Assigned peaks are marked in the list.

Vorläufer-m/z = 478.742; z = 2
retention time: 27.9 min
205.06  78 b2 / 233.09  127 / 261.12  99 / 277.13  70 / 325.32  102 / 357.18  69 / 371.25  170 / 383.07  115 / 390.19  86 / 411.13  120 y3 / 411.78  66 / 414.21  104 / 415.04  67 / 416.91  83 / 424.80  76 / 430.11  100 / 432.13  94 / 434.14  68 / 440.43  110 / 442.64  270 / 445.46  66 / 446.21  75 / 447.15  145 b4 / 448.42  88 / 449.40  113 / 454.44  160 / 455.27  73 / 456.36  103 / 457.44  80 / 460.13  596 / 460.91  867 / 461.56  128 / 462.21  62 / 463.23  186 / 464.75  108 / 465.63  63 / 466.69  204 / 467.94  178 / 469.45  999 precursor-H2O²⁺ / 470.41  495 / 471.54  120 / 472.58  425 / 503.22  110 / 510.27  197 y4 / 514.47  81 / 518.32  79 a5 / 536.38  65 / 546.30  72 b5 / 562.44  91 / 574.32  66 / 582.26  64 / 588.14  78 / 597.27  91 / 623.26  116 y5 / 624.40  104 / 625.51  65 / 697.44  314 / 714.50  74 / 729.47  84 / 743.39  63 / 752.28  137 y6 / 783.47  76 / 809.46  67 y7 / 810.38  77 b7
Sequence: FGELVM[Dioxidation]TK (favoured, 75%)

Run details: The peptides come from proteins digested with trypsin. The instrument was Orbitrap Fusion Lumos, and the fragmentation method was CID. Low-resolution MS/MS; allow 0.5 m/z on fragment masses.